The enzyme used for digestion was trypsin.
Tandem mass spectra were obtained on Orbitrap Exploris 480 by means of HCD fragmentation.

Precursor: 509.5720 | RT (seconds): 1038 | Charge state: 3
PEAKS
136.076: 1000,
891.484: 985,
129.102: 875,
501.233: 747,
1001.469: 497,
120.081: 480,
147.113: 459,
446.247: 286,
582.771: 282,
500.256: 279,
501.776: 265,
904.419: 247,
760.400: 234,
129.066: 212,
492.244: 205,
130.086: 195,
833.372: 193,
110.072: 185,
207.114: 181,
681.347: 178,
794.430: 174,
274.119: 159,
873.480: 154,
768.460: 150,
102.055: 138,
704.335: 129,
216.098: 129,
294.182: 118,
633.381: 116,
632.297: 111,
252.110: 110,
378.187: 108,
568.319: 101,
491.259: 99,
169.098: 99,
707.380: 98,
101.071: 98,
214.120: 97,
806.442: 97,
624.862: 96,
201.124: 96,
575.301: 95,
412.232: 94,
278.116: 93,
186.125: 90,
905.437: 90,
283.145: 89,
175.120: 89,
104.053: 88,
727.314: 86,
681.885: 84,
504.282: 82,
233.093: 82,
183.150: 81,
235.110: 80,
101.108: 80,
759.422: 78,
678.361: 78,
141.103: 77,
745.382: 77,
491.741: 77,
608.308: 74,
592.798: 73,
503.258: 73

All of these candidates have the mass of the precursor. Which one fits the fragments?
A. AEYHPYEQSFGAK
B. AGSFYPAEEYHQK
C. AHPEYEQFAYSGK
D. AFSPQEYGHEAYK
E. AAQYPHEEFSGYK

The answer is B.

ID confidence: 0.99
Peak identities: 147.113 y1, 412.232 y3, 575.301 y4, 704.335 y5, 833.372 y6, 904.419 y7, 1001.469 y8, 501.233 y8++, 582.771 y9++, 129.066 b2, 216.098 b3, 129.102 y1-H2O, 130.086 y1-NH3, 101.071 a2, 141.103 int. PA-CO, 169.098 int. PA, 207.114 int. SF-CO, 235.110 int. SF, 101.108 Imm-K, 102.055 Imm-E, 110.072 Imm-H, 120.081 Imm-F, 136.076 Imm-Y